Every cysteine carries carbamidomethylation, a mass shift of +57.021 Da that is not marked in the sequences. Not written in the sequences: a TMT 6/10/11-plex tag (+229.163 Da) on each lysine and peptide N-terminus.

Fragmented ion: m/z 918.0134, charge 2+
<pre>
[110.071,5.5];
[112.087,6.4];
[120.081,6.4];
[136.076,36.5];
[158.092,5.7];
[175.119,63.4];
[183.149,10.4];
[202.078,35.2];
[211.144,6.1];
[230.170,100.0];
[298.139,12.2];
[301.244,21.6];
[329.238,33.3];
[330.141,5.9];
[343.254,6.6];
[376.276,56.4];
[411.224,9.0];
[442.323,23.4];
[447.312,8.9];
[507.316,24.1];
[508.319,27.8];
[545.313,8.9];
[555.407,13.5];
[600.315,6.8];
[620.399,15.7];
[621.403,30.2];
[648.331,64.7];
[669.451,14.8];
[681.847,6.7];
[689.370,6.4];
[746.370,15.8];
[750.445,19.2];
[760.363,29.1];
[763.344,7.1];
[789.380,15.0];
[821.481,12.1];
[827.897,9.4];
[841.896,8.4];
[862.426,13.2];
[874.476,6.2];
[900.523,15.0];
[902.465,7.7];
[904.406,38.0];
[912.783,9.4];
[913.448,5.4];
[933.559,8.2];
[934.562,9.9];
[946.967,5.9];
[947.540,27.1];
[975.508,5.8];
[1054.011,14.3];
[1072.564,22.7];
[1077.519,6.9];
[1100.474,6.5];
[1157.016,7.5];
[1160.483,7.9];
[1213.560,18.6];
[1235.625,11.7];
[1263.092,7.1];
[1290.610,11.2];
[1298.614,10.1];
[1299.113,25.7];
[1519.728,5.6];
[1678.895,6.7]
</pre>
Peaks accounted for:
376.276: y1 +K
447.312: y2 +A
933.559: y6
343.254: b1 +I
545.313: b3 +SD
789.380: b5 +ED
902.465: b6 +L
874.476: a6
120.081: Imm-F
230.170: cleaved tag
Best match: ISDEDLPEFIAK (prob. 80%)
Measured neutral mass: 1834.012 Da

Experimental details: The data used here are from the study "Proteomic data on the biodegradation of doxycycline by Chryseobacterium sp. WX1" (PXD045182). The sample material stems from Chryseobacterium sp. P567. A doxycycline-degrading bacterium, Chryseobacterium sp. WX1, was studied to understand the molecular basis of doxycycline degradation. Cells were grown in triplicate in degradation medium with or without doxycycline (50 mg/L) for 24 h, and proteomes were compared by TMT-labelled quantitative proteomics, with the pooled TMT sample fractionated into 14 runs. Recorded for this sample: strain: WX1; material: cells; time: 24 h; medium: doxycycline degradation medium. Protein cleavage by trypsin. Precursors were fragmented using HCD; instrument: Orbitrap Exploris 480.